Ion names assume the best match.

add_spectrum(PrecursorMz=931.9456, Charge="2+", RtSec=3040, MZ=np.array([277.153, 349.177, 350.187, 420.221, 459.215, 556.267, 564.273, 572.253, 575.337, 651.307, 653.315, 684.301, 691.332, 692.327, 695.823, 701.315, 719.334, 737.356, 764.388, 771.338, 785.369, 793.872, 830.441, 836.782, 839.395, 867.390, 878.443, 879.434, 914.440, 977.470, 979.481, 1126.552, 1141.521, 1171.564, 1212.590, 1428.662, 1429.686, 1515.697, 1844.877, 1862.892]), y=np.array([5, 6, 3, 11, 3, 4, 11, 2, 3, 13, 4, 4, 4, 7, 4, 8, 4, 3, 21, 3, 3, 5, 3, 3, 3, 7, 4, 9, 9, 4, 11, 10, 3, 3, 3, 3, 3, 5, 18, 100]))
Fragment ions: 349.177 y_3; 420.221 y_4; 564.273 y_6; 651.307 y_7; 764.388 y_8; 878.443 y_9; 979.481 y_10; 1126.552 y_11; 1428.662 y_14; 1515.697 y_15; 793.872 y_16++; 277.153 b_2; 737.356 b_7; 1212.590 b_11; 785.369 y_16-NH3++; 719.334 b_7-H2O; 867.390 b_8-NH3; 1862.892 precursor
Proposed peptide: LYASSNTFTNLSGSASSR
Probability: 0.99
Chemical formula: C78H123N23O30
Calculated monoisotopic mass: 1861.8806 Da
Matched intensity: 68%
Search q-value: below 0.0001
Residues the ladder does not order: L1-Y2, S5-T7, G13-S14, S16-R18

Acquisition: Organism(s): Flavobacterium johnsoniae. Sample details: medium: CYE medium. The proteins had been digested by trypsin. The mass spectrometer used for acquisition was timsTOF Pro.